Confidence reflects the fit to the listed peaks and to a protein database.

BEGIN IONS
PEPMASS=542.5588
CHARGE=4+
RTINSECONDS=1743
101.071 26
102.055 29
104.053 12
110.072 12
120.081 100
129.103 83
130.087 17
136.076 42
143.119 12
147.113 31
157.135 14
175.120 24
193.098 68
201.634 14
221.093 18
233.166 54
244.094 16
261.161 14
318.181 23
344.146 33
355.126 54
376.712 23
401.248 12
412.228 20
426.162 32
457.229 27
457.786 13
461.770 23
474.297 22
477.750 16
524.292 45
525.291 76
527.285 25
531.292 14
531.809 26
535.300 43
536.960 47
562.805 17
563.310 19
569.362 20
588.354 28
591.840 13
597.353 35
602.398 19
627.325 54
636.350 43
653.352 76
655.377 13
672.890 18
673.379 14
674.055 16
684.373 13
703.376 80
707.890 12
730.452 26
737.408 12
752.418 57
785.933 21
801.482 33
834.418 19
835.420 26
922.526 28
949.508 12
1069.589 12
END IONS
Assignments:
147.11,y1 +K
474.30,y4 +VVE
602.40,y5 +K
730.45,y6 +Q
801.48,y7 +A
401.25,y7 2+
457.79,y8 2+ +L
672.89,y12 2+
737.41,y13 2+ +E
785.93,y14 2+ +P
524.29,y14 3+
636.35,y17 3+ +KAH
674.06,y18 3+ +L
261.16,b2 +FL
597.35,b5 +KAH
412.23,b7 2+ +PE
477.75,b8 2+ +M
527.29,b9 2+ +V
562.81,b10 2+ +A
627.33,b11 2+ +E
129.10,y1-H2O
130.09,y1-NH3
233.17,a2
569.36,a5
101.07,imm(Q)
102.06,imm(E)
104.05,imm(M)
110.07,imm(H)
120.08,imm(F)
563.31,b10 2+ 13C
Candidates:
1. FLKAHPEMVAELAQKVVEK [secure]
Calculated mass: 2166.1871 Da | Share of listed intensity explained: 46% | Backbone bonds with an ion: 14 of 18 | From protein: Protein RecA (recA, A0A1M6KZH3) | Protein positions: 317-335 | Observed mass: 2166.206 Da | Order taken from the database: K3-H5, V16-E18

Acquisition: The sample material stems from Desulfofundulus sp. TPOSR. Conditions of this sample: strain: TPOSR (DSM 110707); genome: GCF_011393055.1; material: cells; treatment: lactate (20 mM) as electron donor; time: mid-exponential phase. enzyme=trypsin. Spectra were recorded on Orbitrap Exploris 480 using HCD fragmentation.